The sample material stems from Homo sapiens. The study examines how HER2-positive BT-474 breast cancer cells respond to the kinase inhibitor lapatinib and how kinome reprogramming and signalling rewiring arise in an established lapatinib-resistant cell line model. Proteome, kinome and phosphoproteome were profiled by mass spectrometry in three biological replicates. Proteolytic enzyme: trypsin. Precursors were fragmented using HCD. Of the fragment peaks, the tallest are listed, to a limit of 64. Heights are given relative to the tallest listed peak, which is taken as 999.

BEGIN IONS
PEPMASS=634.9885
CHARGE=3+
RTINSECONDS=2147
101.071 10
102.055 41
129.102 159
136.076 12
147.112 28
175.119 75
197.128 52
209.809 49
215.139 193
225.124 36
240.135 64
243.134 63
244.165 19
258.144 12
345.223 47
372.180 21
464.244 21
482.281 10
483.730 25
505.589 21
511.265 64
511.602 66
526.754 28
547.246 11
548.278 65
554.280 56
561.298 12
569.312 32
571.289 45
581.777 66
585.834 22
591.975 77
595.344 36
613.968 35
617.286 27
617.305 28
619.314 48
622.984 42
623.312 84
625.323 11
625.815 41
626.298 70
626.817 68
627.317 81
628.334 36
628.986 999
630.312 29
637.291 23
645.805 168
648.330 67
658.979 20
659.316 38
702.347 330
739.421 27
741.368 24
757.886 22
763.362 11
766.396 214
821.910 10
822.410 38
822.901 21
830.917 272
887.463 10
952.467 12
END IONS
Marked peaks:
m/z 175.119: y1
m/z 345.223: y3
m/z 561.298: y5
m/z 648.330: y6
m/z 763.362: y7
m/z 581.777: y10^2
m/z 645.805: y11^2
m/z 702.347: y12^2
m/z 766.396: y13^2
m/z 511.265: y13^3
m/z 830.917: y14^2
m/z 554.280: y14^3
m/z 887.463: y15^2
m/z 591.975: y15^3
m/z 243.134: b2
m/z 372.180: b3
m/z 630.312: y6-H2O
m/z 637.291: y11-NH3^2
m/z 757.886: y13-NH3^2
m/z 821.910: y14-H2O^2
m/z 822.410: y14-NH3^2
m/z 225.124: b2-H2O
m/z 595.344: b5-H2O
m/z 619.314: b10-H2O^2
m/z 102.055: a1
m/z 215.139: a2
m/z 628.986: parent-H2O^3
m/z 240.135: EK-H2O internal
m/z 258.144: EK internal
m/z 101.071: immonium Q
m/z 511.602: y13^3 M+1
Putative peptide: ELEKLQNREDSSEGIR
ID confidence: almost certain, 99%
Alternative assignments: none found
Formula: C77H131N25O31; Monoisotopic mass: 1901.9443 Da; Mass error: -0.3 ppm; Matched intensity: 72%; Bond coverage: 11 of 15; Species: Homo sapiens